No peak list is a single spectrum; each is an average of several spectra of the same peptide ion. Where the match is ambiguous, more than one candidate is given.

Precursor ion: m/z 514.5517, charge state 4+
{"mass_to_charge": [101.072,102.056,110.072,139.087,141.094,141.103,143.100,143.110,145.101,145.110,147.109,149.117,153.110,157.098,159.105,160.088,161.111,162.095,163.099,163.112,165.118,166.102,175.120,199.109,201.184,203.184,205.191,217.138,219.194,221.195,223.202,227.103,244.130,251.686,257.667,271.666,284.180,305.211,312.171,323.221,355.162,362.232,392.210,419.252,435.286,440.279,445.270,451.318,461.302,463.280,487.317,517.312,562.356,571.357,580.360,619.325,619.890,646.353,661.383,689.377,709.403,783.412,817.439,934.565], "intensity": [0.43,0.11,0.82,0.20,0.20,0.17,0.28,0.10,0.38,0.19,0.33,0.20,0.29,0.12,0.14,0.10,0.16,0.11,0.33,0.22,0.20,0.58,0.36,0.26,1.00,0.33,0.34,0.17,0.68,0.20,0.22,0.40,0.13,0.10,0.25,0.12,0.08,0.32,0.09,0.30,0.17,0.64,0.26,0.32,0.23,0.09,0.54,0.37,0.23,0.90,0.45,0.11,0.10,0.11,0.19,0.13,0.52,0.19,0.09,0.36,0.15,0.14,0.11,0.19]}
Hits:
1) [iTRAQ8plex]-GTPEQPK[iTRAQ8plex]EEK[iTRAQ8plex] 99%
Modifications: an iTRAQ 8-plex tag on the N-terminus, an iTRAQ 8-plex tag on K7 and an iTRAQ 8-plex tag on K10
Chemical formula: C69[13C]21H151N22[15N]3O28
Intensity explained: 30%
Bond coverage: 8 of 9
From protein: Small heat shock protein IbpB (ibpB, P0C058)
Residues: 72-81
Peak annotations: b_2 (463.280), b_1 (362.232), b_2-H2O (445.270), y_5(2+) (619.890), Imm-Q (101.072), y_1 (451.318), b_4 (689.377), intact tag (305.211), a_2 (435.286), y_2 (580.360), internal-PEQ (355.162), y_3 (709.403), Imm-E (102.056), y_4(2+) (571.357), b_5 (817.439), y_2-H2O (562.356), a_4 (661.383)

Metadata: Species of origin: Escherichia coli. Fragment ions were generated by HCD.